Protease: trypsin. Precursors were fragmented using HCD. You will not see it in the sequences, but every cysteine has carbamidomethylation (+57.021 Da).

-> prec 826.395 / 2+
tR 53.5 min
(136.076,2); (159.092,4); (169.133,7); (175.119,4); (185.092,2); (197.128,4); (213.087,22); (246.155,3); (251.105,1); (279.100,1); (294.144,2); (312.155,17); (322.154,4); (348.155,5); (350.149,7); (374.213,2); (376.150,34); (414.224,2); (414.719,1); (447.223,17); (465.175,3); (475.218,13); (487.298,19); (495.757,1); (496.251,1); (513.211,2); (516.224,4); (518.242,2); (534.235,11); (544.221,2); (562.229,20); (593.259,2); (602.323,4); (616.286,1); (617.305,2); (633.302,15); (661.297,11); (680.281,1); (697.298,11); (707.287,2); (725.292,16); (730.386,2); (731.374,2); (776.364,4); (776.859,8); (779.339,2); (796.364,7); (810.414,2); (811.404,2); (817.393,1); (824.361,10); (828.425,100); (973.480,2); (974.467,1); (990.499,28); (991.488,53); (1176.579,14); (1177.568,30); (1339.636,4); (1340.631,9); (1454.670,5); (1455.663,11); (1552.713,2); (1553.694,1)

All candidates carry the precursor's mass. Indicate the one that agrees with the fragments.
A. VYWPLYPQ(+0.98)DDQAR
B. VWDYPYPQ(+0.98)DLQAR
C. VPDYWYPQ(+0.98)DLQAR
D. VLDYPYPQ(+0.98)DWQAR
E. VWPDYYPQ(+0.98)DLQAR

Final answer: C, VPDYWYPQ(+0.98)DLQAR.

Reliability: 0.99
Explained peaks: Y immonium 136.08, W immonium 159.09, a2 169.13, y1 175.12, PD-CO internal 185.09, b2 197.13, PD internal 213.09, y2 246.16, DY-CO internal 251.11, DY internal 279.10, b3-H2O 294.14, b3 312.16, YW-CO internal 322.15, YW internal 350.15, y3 374.21, PDY internal 376.15, y7(2+) 414.72, a4 447.22, DYW internal 465.18, b4 475.22, y4 487.30, y8(2+) 496.25, YWY internal 513.21, PDYW internal 562.23, y5 602.32, a5 633.30, b5 661.30, PDYWY internal 725.29, y6 731.37, y12(2+) 776.86, a6 796.36, y7-H2O 810.41, y7-NH3 811.40, precursor-H2O(2+) 817.39, b6 824.36, y7 828.43, y8-H2O 973.48, y8-NH3 974.47, y8 991.49, y9 1177.57, y10 1340.63, y11 1455.66, y12 1552.71